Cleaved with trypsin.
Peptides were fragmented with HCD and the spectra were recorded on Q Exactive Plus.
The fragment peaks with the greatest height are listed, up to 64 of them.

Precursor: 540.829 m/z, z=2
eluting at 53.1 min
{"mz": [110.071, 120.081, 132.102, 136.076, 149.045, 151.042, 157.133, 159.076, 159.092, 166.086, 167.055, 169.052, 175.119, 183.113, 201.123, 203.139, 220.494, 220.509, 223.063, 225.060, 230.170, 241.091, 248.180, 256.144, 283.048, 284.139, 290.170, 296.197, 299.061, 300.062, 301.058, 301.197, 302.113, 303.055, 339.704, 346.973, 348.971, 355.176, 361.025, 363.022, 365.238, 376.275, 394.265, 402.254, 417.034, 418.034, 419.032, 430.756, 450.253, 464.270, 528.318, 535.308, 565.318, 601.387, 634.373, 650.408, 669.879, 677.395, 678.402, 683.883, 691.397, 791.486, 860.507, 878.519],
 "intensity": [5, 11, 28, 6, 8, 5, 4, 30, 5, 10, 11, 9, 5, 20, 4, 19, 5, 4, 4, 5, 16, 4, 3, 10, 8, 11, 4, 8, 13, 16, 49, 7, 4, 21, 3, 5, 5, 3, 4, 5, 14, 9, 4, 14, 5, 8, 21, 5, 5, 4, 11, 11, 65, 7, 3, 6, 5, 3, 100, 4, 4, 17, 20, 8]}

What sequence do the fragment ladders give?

The uncharged mass of the precursor at m/z 540.829 (2+) is 1079.643 Da.

y series, read from the C-terminus, beginning at water plus a proton (19.018):
y1 132.102: +113.084 = L/I
y2 203.139: +71.037 = A
y3 290.170: +87.031 = S
The gap from the last y ion to the whole peptide (MH+) is 790.48, which corresponds to a gap, not read here

b ions: N-terminus first, starting mass one proton (1.007):
b2 402.254: +401.247 = possibly A + T, after taking off the terminal +229.16 (order not shown)
b3 565.318: +163.064 = Y
b4 678.402: +113.084 = L/I
b5 791.486: +113.084 = L/I
b6 878.519: +87.033 = S
From the last b ion to the whole peptide (MH+, less water): 184.12 = possibly A + L/I (order not shown)

What the steps support is {401.247}YLLSAL; they leave the rest open. Mass does not tell L from I, so L stands for either.

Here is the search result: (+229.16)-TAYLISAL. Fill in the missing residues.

401.247 Da is (+229.16)-TA, whose residues add up to 401.248.
Calculated mass 1079.643 Da; observed 1079.643 Da.

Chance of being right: 99%
Marked peaks: 132.102 is y1 | 136.076 is imm(Y) | 203.139 is y2 | 230.170 is tag ion | 290.170 is y3 | 402.254 is b2 | 565.318 is b3 | 650.408 is a4 | 678.402 is b4 | 791.486 is b5 | 860.507 is b6-18 | 878.519 is b6